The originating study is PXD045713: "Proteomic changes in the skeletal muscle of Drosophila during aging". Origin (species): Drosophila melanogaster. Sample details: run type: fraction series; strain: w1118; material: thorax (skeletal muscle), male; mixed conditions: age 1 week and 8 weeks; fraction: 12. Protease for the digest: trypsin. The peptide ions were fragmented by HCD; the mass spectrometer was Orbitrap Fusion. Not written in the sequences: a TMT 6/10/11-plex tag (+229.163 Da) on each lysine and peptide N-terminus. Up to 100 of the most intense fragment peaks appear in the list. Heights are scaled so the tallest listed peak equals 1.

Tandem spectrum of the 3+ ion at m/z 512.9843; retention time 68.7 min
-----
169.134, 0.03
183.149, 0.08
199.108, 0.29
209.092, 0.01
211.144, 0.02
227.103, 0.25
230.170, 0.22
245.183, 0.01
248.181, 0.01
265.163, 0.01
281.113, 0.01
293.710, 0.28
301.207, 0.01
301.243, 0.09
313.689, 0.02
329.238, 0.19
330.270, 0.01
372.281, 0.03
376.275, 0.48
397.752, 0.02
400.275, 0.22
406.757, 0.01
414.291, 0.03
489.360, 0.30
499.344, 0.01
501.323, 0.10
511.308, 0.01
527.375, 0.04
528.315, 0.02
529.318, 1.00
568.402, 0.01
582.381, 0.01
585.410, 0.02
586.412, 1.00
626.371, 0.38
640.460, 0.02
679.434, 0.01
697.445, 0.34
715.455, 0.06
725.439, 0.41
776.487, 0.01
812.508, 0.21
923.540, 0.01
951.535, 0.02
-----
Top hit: VAEPVPEPLK [99%]
Mods: only the fixed ones | Mass error: -1.2 ppm | Share of listed intensity explained: 96% | Cleavages seen: 9 of 9 | Neutral mass: 1535.931 Da | Residues the ladder does not order: none
Peak assignments:
183.149  PL-CO internal
199.108  EP-CO internal
209.092  EP-H2O internal
211.144  PL internal
227.103  EP internal
230.170  intact tag
245.183  y2²⁺
293.710  y3²⁺
301.243  a1
329.238  b1
372.281  a2
376.275  y1
397.752  y5-H2O²⁺
400.275  b2
406.757  y5²⁺
489.360  y2
501.323  a3
511.308  b3-H2O
529.318  b3
568.402  y3-H2O
586.412  y3
626.371  b4
697.445  y4-H2O
715.455  y4
725.439  b5
812.508  y5
923.540  a7
951.535  b7